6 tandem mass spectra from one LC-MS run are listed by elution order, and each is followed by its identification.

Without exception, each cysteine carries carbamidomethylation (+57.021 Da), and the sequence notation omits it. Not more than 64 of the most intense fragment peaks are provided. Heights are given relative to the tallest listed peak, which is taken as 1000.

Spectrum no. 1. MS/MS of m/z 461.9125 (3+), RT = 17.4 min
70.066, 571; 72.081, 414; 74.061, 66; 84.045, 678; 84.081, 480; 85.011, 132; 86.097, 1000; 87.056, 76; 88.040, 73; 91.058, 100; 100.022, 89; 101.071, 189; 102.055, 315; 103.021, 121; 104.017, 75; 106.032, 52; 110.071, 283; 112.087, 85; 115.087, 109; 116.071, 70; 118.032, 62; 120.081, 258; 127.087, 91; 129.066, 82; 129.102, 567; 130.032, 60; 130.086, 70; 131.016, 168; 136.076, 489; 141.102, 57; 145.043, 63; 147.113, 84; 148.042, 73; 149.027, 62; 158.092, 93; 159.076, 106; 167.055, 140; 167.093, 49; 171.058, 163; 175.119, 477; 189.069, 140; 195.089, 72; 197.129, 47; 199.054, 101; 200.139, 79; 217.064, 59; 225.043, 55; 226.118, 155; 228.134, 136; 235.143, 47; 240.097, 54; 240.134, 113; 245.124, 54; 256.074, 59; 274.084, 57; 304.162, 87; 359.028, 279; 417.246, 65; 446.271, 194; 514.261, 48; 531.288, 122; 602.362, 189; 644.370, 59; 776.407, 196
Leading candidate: KEPQQELNIER
Reliability: 99%
Runners-up: none found
Mods: none
Theoretical neutral mass: 1382.7154 Da
Annotation:
m/z 86.097: imm(L/I)
m/z 84.045: imm(E-H2O)
m/z 70.066: imm(P)
m/z 84.081: imm(K-NH3)
m/z 175.119: y1
m/z 102.055: imm(E)
m/z 101.071: imm(Q)
m/z 531.288: y4
m/z 240.134: b2-H2O
m/z 158.092: y1-NH3
m/z 304.162: y2
m/z 112.087: imm(R-NH3)
m/z 87.056: imm(N)
m/z 417.246: y3
m/z 644.370: y5
m/z 514.261: y4-NH3

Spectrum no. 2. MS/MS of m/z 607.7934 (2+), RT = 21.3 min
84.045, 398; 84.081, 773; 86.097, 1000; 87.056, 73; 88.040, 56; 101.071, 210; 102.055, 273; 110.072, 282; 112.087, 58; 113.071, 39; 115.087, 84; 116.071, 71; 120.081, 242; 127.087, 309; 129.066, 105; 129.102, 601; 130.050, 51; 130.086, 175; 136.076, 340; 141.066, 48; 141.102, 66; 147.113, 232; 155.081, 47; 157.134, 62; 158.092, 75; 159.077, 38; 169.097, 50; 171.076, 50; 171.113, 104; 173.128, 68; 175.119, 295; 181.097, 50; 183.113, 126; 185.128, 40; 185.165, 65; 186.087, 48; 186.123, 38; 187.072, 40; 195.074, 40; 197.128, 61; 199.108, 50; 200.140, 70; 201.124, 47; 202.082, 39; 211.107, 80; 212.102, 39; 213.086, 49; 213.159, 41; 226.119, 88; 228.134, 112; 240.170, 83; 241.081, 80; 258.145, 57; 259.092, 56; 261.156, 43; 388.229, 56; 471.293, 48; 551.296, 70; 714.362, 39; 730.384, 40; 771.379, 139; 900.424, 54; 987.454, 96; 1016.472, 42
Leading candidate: LNSEGYYGGVR
Reliability: 99%
Runners-up: none found
Mods: none
Theoretical neutral mass: 1213.5728 Da
Annotation:
m/z 86.097: imm(L/I)
m/z 84.045: imm(E-H2O)
m/z 136.076: imm(Y)
m/z 175.119: y1
m/z 102.055: imm(E)
m/z 771.379: y7
m/z 228.134: b2
m/z 987.454: y9
m/z 211.107: b2-NH3
m/z 158.092: y1-NH3
m/z 87.056: imm(N)
m/z 551.296: y5
m/z 200.140: a2
m/z 112.087: imm(R-NH3)
m/z 388.229: y4
m/z 900.424: y8
m/z 714.362: y6

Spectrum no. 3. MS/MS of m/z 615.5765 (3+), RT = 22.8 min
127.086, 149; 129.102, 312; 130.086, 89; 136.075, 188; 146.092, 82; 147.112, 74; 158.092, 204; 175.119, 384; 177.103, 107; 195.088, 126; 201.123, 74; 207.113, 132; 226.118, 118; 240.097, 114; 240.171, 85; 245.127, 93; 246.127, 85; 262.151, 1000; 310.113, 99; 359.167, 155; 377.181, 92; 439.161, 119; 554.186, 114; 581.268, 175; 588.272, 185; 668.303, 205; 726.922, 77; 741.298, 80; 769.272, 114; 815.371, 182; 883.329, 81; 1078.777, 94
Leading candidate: HGDEDTNNM[+15.9949]FSGFDSR
Reliability: 99%
Runners-up: none found
Mods: oxidation on M9
Theoretical neutral mass: 1843.7068 Da
Annotation:
m/z 262.151: y2
m/z 175.119: y1
m/z 668.303: y6
m/z 158.092: y1-NH3
m/z 815.371: y7
m/z 581.268: y5
m/z 359.167: y3-H2O
m/z 195.088: b2
m/z 439.161: b4
m/z 554.186: b5
m/z 769.272: b7
m/z 310.113: b3
m/z 245.127: y2-NH3
m/z 377.181: y3
m/z 883.329: b8

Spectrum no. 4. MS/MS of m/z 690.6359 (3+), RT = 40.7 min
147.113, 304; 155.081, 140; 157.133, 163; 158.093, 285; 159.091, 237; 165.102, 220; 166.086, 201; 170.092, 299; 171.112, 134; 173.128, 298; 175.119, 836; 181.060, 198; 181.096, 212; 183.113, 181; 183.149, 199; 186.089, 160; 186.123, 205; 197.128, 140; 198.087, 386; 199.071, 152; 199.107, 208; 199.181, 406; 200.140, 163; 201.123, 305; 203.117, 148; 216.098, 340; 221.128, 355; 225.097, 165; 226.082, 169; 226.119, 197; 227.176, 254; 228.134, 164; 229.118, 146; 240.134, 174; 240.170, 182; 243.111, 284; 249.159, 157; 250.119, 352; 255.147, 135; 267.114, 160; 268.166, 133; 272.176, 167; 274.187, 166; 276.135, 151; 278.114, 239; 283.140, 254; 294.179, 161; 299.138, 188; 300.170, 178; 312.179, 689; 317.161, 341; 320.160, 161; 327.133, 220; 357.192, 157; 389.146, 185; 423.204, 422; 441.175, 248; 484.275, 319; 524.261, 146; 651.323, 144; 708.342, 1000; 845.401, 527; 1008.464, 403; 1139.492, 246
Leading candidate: GGTFQNYYMYHGGTNFGR
Reliability: 90%
Runners-up: none found
Mods: none
Theoretical neutral mass: 2068.8850 Da
Annotation:
m/z 708.342: y7
m/z 175.119: y1
m/z 845.401: y8
m/z 423.204: y8++
m/z 1008.464: y9
m/z 198.087: b3-H2O
m/z 317.161: y6-H2O++
m/z 216.098: b3
m/z 158.093: y1-NH3
m/z 441.175: int(NYY)
m/z 651.323: y6

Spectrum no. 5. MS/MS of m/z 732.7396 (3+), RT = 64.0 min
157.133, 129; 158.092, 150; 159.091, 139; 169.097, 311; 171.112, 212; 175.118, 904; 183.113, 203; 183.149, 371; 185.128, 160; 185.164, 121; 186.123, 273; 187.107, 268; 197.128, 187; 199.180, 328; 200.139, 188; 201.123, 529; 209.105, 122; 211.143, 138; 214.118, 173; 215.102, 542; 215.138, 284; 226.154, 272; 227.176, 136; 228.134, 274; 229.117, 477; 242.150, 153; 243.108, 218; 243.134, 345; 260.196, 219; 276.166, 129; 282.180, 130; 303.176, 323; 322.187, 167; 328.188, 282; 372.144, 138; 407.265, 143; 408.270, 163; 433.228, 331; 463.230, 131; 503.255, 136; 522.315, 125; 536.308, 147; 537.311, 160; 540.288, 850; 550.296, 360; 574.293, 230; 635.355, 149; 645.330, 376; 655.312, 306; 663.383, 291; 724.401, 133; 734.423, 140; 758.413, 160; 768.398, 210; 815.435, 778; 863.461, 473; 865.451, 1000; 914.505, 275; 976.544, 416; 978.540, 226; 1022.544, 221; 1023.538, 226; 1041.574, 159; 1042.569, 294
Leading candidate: VEIAHIAELIELPIDHVER
Reliability: 99%
Runners-up: none found
Mods: none
Theoretical neutral mass: 2195.1950 Da
Annotation:
m/z 865.451: y7
m/z 175.118: y1
m/z 540.288: y4
m/z 815.435: y14-NH3++
m/z 201.123: a2
m/z 229.117: b2
m/z 863.461: b8
m/z 976.544: b9
m/z 183.149: int(LP-CO)
m/z 550.296: b5
m/z 243.134: int(EI)
m/z 433.228: y7++
m/z 199.180: int(LI-CO)
m/z 655.312: y5
m/z 663.383: b6
m/z 215.138: int(EI-CO)
m/z 978.540: y8
m/z 768.398: y6
m/z 322.187: int(IAH)
m/z 185.128: int(IA)
m/z 758.413: y13-H2O++
m/z 158.092: y1-NH3
m/z 536.308: b10-H2O++
m/z 734.423: b7
m/z 211.143: int(LP)
m/z 227.176: int(LI)
m/z 463.230: int(PIDH)
m/z 157.133: int(IA-CO)
m/z 209.105: int(AH)

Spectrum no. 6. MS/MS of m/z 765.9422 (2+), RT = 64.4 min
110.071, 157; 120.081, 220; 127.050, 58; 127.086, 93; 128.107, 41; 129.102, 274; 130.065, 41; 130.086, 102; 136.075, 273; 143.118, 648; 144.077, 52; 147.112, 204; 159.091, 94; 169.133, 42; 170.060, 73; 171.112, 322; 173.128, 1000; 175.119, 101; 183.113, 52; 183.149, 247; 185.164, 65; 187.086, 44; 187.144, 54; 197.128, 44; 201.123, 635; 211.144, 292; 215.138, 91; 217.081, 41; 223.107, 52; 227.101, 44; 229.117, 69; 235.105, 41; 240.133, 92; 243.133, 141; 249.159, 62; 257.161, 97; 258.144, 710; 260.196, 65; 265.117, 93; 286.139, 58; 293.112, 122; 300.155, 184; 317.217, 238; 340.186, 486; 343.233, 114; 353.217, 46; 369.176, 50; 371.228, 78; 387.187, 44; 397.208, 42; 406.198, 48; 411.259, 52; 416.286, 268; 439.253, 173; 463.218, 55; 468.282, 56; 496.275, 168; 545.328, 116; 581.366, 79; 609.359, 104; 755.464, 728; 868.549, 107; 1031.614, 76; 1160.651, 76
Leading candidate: SLGIEYIPLEVGIK
Reliability: 99%
Runners-up: none found
Mods: none
Theoretical neutral mass: 1529.8705 Da
Annotation:
m/z 173.128: a2
m/z 755.464: y7
m/z 258.144: b3
m/z 143.118: int(LG-CO)
m/z 201.123: b2
m/z 340.186: int(PLE)
m/z 171.112: int(LG)
m/z 211.144: int(IP)
m/z 129.102: y1-H2O
m/z 136.075: imm(Y)
m/z 416.286: y4
m/z 183.149: int(IP-CO)
m/z 317.217: y3
m/z 147.112: y1
m/z 300.155: int(GIE)
m/z 439.253: int(PLEV)
m/z 496.275: int(PLEVG)
m/z 243.133: int(IE)
m/z 293.112: int(EY)
m/z 545.328: y5
m/z 343.233: a4
m/z 868.549: y8
m/z 609.359: int(PLEVGI)
m/z 130.086: y1-NH3
m/z 265.117: int(EY-CO)
m/z 240.133: b3-H2O
m/z 215.138: int(IE-CO)
m/z 371.228: b4
m/z 1031.614: y9
m/z 1160.651: y10
m/z 229.117: int(EV)
m/z 260.196: y2
m/z 286.139: int(EVG)
m/z 463.218: int(GIEY)
m/z 183.113: b2-H2O
m/z 406.198: int(IEY)
m/z 353.217: b4-H2O

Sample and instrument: Digestion enzyme: trypsin. How were the ions fragmented? By HCD.